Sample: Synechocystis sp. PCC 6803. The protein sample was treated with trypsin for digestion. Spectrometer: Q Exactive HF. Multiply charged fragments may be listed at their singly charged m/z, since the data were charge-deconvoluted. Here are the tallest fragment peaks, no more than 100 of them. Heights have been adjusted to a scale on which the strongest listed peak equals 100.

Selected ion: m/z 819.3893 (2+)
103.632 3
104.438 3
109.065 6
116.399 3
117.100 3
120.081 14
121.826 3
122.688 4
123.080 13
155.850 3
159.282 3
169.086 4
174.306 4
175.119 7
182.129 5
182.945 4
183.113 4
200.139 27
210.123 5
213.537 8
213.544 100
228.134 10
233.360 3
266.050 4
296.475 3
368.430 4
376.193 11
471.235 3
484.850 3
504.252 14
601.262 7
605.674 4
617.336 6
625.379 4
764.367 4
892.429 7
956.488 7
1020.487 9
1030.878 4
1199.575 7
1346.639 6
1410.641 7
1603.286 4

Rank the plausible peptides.
QVFNEQQM(+15.99)IQSNR (0.99)

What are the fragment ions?
F immonium 120.08, y1 175.12, a2 200.14, b2-H2O 210.12, b2 228.13, y3 376.19, b4-H2O 471.24, y4 504.25, b5-NH3 601.26, y5 617.34, y6 764.37, y7 892.43, y8-CH4SO 956.49, y8 1020.49, y10-CH4SO 1199.58, y11-CH4SO 1346.64, y11 1410.64

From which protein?
Photosystem I-associated linker protein CpcL (cpcL, P74625), residues 52 to 64.

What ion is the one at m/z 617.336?
The peak at m/z 617.336 is the ion y5, which here means the last 5 residues (IQSNR), charge 1+.